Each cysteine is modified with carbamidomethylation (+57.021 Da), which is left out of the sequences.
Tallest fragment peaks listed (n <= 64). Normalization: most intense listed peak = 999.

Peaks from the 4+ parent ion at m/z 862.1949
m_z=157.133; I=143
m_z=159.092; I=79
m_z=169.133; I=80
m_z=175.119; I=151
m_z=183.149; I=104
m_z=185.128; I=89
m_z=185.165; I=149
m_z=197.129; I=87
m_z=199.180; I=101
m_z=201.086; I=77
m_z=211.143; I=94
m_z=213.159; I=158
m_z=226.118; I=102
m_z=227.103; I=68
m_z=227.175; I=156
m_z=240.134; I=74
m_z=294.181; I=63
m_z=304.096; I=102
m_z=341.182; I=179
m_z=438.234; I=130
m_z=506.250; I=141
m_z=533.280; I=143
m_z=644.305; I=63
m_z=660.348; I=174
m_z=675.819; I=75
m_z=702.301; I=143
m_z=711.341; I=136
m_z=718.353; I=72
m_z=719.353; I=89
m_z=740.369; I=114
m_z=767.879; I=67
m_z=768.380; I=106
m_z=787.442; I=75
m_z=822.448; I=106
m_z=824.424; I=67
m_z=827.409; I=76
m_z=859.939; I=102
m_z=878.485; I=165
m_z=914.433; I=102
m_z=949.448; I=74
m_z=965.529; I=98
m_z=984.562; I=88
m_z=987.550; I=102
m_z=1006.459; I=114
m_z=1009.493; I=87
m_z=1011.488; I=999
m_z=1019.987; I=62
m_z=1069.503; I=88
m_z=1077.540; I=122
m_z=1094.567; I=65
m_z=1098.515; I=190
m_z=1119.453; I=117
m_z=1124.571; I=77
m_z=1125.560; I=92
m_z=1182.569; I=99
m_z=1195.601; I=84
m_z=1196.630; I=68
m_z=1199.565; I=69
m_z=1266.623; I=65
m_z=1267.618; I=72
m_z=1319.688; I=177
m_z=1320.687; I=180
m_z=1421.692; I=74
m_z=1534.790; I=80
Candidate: VLAEPRPDMPDEALLAVFSQAAIPSSPYAYAR, probability 90%
Modified residues: none
Formula: C156H241N39O47S
Backbone bonds with an ion: 13 of 31
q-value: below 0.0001
Protein: Uncharacterized protein (SPO2924, Q5LPC4)
Position in protein: 309-340
Organism: Ruegeria pomeroyi
Observed mass: 3444.750 Da
Assigned peaks: y1 = 175.119; y6 = 740.369; y7 = 827.409; y8 = 914.433; y9 = 1011.488; y9^2+ = 506.250; y10 = 1124.571; y11 = 1195.601; b2 = 213.159; b12^2+ = 675.819; b13^2+ = 711.341; b14^2+ = 767.879; b15^2+ = 824.424; b16^2+ = 859.939; a2 = 185.165; b14^2+ M+1 = 768.380

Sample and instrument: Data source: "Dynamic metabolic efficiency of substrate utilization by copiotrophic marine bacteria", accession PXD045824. Species in the dataset: Alteromonas macleodii and Ruegeria pomeroyi DSS-3. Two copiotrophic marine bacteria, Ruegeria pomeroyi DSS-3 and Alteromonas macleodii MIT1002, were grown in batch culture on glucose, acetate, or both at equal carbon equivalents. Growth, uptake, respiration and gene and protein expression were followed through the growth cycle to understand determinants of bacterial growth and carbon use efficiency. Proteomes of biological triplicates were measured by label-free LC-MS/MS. Experimental condition: strain: DSS-3; material: cells; medium: glucose + acetate. The protease here was trypsin. Instrument used: Orbitrap Fusion.